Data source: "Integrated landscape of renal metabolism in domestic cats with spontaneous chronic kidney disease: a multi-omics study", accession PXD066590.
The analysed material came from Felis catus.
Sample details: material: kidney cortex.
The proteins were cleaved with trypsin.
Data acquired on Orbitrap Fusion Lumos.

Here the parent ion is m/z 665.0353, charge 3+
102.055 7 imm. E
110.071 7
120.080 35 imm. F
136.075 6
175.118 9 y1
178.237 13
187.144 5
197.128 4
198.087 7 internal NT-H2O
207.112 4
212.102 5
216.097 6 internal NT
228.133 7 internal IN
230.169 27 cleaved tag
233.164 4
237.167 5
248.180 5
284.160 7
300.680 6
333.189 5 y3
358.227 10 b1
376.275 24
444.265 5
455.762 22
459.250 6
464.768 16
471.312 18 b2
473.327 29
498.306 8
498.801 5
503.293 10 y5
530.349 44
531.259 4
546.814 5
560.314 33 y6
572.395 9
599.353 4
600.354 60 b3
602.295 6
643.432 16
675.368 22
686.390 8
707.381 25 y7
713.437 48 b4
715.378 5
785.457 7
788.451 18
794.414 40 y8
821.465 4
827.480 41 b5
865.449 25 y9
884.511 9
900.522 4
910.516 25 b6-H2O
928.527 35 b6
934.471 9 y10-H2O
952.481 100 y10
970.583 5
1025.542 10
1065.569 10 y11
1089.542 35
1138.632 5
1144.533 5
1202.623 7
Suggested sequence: (+229.16)-QIEINTISASFGGLASR - 99%
Modified residues: a TMT 6/10/11-plex tag on the N-terminus
Calculated mass: 1992.0843 Da
Precursor mass error: -0.1 ppm
Bond coverage: 14 of 16
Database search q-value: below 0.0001
Protein: Glutathione synthetase (GSS, A0ABI8A7W8)
Location: 142-158
Protein's organism: Felis catus
Precursor neutral mass: 1992.084 Da